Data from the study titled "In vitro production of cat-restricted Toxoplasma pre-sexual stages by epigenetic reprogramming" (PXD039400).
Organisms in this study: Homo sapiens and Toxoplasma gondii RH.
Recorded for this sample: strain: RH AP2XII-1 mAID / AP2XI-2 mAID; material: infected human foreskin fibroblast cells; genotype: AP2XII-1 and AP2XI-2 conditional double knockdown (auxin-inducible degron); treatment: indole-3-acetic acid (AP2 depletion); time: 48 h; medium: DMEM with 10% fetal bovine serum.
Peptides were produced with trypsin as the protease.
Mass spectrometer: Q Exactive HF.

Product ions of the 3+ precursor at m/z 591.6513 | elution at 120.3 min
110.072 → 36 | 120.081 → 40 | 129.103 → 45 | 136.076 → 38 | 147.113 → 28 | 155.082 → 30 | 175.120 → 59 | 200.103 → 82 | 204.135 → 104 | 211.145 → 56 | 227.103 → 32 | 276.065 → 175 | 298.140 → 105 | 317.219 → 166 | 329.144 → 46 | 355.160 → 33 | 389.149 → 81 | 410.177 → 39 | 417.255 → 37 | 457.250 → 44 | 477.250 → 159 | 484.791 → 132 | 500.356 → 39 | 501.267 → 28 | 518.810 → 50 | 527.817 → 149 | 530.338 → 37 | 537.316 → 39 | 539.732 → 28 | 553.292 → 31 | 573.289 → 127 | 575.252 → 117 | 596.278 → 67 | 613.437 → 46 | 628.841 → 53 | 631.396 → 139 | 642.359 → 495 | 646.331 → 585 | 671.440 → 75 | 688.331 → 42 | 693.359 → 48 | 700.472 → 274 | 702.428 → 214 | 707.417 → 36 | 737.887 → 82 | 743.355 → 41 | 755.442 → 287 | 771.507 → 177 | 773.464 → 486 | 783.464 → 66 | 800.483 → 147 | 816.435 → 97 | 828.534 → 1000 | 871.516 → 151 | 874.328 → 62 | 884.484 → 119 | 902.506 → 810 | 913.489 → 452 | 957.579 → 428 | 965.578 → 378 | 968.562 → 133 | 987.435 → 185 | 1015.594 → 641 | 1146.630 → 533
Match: AQVAEQMLEAATLNKR
ID confidence: 99%
Lower-ranked matches: none
Formula: C74H129N23O25S
Monoisotopic mass: 1771.9251 Da
Mass error: +3.9 ppm
Explained intensity: 32%
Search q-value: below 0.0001
Protein match: Uncharacterized protein (BN1205_103960, B9QJP5)
Identified fragments:
- 902.506: y8
- 1015.594: y9
- 1146.630: y10
- 773.464: y7
- 702.428: y6
- 631.396: y5
- 737.887: y13(2+)
- 200.103: b2
- 389.149: internal-EQM
- 175.120: y1
- 628.841: y11-18(2+)
- 693.359: y12-18(2+)
- 329.144: internal-AEQ
- 530.338: y4
- 417.255: y3